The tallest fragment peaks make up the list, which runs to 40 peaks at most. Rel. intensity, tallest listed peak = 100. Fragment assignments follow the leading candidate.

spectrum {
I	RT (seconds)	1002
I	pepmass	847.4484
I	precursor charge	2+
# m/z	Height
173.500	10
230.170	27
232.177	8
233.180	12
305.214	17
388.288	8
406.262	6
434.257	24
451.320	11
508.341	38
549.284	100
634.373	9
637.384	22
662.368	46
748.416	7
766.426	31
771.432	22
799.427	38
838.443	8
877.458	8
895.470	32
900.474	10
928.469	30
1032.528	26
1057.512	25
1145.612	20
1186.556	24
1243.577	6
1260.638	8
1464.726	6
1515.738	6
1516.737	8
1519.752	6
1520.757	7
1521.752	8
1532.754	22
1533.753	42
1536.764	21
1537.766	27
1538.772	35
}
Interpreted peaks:
451.320 → y1
508.341 → y2
637.384 → y3
766.426 → y4
895.470 → y5
1032.528 → y6
1145.612 → y7
1260.638 → y8
434.257 → b1
549.284 → b2
662.368 → b3
799.427 → b4
928.469 → b5
1057.512 → b6
1186.556 → b7
1243.577 → b8
748.416 → y4-H2O
877.458 → y5-H2O
406.262 → a1
634.373 → a3
771.432 → a4
900.474 → a5
838.443 → prec-H2O++
305.214 → tag ion
Hits: {"(tmtpro)-EDLHEEEGK(tmtpro)": "99%"}
Molecular formula: C60[13C]14H118N14[15N]4O26
Intensity explained: 69%
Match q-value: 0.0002
Neutral mass: 1692.882 Da

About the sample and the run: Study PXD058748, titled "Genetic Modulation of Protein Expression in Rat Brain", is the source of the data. organism=Rattus norvegicus. The sample: material: whole brain. Proteolytic enzyme: trypsin. MS/MS on Orbitrap Fusion, fragmentation by HCD.